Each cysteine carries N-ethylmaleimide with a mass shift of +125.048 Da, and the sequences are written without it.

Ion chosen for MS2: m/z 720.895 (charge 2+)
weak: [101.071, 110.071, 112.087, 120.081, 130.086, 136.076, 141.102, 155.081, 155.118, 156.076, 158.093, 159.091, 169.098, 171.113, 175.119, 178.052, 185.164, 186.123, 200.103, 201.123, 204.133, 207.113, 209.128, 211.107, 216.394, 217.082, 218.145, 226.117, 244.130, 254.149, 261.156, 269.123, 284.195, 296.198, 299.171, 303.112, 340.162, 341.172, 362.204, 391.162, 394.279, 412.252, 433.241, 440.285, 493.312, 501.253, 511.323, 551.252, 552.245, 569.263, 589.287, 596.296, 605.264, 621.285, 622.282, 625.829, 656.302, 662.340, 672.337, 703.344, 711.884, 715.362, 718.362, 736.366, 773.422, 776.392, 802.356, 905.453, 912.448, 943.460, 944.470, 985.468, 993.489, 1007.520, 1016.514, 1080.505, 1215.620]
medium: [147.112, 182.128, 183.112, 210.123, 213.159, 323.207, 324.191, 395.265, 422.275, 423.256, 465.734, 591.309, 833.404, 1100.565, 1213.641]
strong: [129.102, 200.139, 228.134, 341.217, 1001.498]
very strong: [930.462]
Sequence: QVLVAPGNAGTASAGK (almost certain)
PTMs: none
Molecular formula: C61H105N19O21
Calculated mass: 1439.7732 Da
Bonds covered: 12 of 15
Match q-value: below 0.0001
Source protein: Trifunctional purine biosynthetic protein adenosine-3 (Gart, A6JLG8)
Protein positions: 29-44
Species: Rattus norvegicus
Observed mass: 1439.775 Da
Order not shown by the fragments: Q1-V2, G10-T11, S13-A14
Assigned peaks: 101.071: a1; 129.102: y1-H2O; 130.086: y1-NH3; 141.102: int. AP-CO; 147.112: y1; 155.081: int. PG; 169.098: int. AP; 171.113: int. VA; 185.164: int. VL-CO; 186.123: y2-H2O; 200.139: a2; 204.133: y2; 210.123: b2-H2O; 211.107: b2-NH3; 213.159: int. VL; 226.117: int. APG; 228.134: b2; 269.123: int. PGN; 284.195: int. LVA; 323.207: b3-H2O; 324.191: b3-NH3; 340.162: int. APGN; 341.217: b3; 362.204: y4; 422.275: b4-H2O; 423.256: b4-NH3; 433.241: y5; 440.285: b4; 465.734: y11++; 493.312: b5-H2O; 501.253: y12++; 511.323: b5; 591.309: y7; 662.340: y8; 711.884: prec-H2O++; 776.392: y9; 833.404: y10; 912.448: y11-H2O; 930.462: y11; 1001.498: y12; 1100.565: y13; 1213.641: y14

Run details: The sample analysed here came from Rattus norvegicus. Mitochondria isolated from perfused hearts; proteins briefly run into SDS-PAGE, single band excised, trypsin digested; label-free LC-MS/MS on Q Exactive HF. Recorded for this sample: material: cardiac mitochondria; treatment: ex vivo ischemia-reperfusion; medium: hyperglycemic Krebs-Henseleit buffer. The digest was prepared with trypsin. For these measurements the instrument was Q Exactive HF.